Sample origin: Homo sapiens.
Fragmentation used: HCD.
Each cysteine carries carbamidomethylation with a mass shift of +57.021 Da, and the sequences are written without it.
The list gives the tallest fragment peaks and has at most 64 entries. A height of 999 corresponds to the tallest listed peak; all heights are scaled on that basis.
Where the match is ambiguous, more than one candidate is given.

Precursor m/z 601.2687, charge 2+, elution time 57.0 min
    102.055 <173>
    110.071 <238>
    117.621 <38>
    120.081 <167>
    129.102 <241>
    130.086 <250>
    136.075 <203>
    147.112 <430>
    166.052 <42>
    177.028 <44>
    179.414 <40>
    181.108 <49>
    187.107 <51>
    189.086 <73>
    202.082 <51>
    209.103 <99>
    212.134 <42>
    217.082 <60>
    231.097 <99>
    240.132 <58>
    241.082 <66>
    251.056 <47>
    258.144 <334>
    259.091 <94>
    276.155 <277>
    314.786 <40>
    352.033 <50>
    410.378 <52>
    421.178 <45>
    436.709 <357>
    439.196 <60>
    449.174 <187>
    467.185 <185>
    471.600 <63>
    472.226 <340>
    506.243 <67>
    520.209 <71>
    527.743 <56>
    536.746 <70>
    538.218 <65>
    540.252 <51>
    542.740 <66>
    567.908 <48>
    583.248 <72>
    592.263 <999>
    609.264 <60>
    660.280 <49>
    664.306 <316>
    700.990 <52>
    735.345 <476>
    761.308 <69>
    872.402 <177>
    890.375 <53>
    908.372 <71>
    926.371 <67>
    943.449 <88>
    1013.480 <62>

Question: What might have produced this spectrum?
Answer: EEAHAASTEEK (99%)

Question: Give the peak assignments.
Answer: a1 at 102.06 | immonium H at 110.07 | y1-H2O at 129.10 | y1-NH3 at 130.09 | y1 at 147.11 | internal-AH-CO at 181.11 | internal-ST at 189.09 | internal-AH at 209.10 | a2 at 231.10 | b2-H2O at 241.08 | y2-H2O at 258.14 | b2 at 259.09 | y2 at 276.16 | y8^2 at 436.71 | b4-H2O at 449.17 | b4 at 467.19 | y9^2 at 472.23 | y4 at 506.24 | b5-H2O at 520.21 | y10-H2O^2 at 527.74 | y10^2 at 536.75 | b5 at 538.22 | precursor-H2O^2 at 592.26 | b6 at 609.26 | y6 at 664.31 | y7 at 735.35 | y8 at 872.40 | b9-H2O at 908.37 | b9 at 926.37 | y9 at 943.45

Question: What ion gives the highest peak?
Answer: The signal at m/z 592.263 is annotated precursor-H2O^2: the whole peptide after loss of water.

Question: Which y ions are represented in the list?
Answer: y1, y2, y4, y6, y7, y8, y9 and y10.

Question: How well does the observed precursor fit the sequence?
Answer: The calculated m/z equals 601.2702; accordingly, the error equals -2.5 ppm.

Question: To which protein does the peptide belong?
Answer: m7GpppX diphosphatase (DCPS, Q96C86), residues 18 to 28.